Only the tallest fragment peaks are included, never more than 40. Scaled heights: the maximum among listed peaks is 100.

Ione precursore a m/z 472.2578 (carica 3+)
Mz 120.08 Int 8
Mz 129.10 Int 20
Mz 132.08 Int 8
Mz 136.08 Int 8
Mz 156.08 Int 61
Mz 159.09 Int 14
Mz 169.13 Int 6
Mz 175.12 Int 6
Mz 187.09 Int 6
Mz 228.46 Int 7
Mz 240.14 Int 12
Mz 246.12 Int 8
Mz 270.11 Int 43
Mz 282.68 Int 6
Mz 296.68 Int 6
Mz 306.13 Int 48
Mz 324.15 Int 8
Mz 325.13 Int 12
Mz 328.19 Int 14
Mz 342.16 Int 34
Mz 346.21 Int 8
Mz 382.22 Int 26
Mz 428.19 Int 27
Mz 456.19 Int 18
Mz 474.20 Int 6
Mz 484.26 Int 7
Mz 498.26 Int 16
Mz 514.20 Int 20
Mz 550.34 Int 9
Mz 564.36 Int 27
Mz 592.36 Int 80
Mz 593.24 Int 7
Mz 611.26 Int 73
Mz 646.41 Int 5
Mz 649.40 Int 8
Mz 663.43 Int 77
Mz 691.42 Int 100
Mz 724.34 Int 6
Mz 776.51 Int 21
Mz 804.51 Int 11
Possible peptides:
1) RPAGPLVLPGDWH [99%]
Formula: C66H99N19O16 | Theoretical neutral mass: 1413.7517 Da | Precursor error: -0.1 ppm | Explained intensity: 79% | Bond coverage: 8 of 12 | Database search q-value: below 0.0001 | From protein: Isoform 2 of Kinesin-like protein KIF18B (KIF18B, Q86Y91-6) | Protein positions: 821-833 | Measured neutral mass: 1413.752 Da | Order not fixed by the main ion series: R1-G4, G10-D11
Annotation:
Mz 120.08 Int 8 = ?
Mz 129.10 Int 20 = ?
Mz 132.08 Int 8 = ?
Mz 136.08 Int 8 = ?
Mz 156.08 Int 61 = y1+
Mz 159.09 Int 14 = Imm-W
Mz 169.13 Int 6 = ?
Mz 175.12 Int 6 = ?
Mz 187.09 Int 6 = ?
Mz 228.46 Int 7 = ?
Mz 240.14 Int 12 = b5++
Mz 246.12 Int 8 = ?
Mz 270.11 Int 43 = PGD internal
Mz 282.68 Int 6 = ?
Mz 296.68 Int 6 = b6++
Mz 306.13 Int 48 = y5++
Mz 324.15 Int 8 = y2-H2O+
Mz 325.13 Int 12 = ?
Mz 328.19 Int 14 = ?
Mz 342.16 Int 34 = y2+
Mz 346.21 Int 8 = b7++
Mz 382.22 Int 26 = b4+
Mz 428.19 Int 27 = ?
Mz 456.19 Int 18 = PGDW internal
Mz 474.20 Int 6 = ?
Mz 484.26 Int 7 = ?
Mz 498.26 Int 16 = ?
Mz 514.20 Int 20 = y4+
Mz 550.34 Int 9 = ?
Mz 564.36 Int 27 = a6+
Mz 592.36 Int 80 = b6+
Mz 593.24 Int 7 = y5-H2O+
Mz 611.26 Int 73 = y5+
Mz 646.41 Int 5 = ?
Mz 649.40 Int 8 = ?
Mz 663.43 Int 77 = a7+
Mz 691.42 Int 100 = b7+
Mz 724.34 Int 6 = y6+
Mz 776.51 Int 21 = a8+
Mz 804.51 Int 11 = b8+

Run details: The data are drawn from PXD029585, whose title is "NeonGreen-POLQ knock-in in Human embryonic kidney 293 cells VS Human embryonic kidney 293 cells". Source organism: Homo sapiens. Sample conditions: strain: HEK-293T; material: nuclear extract; extract: mNeonGreen-Trap immunoprecipitation. For digestion, trypsin was used. Acquired on Orbitrap Exploris 480 with HCD.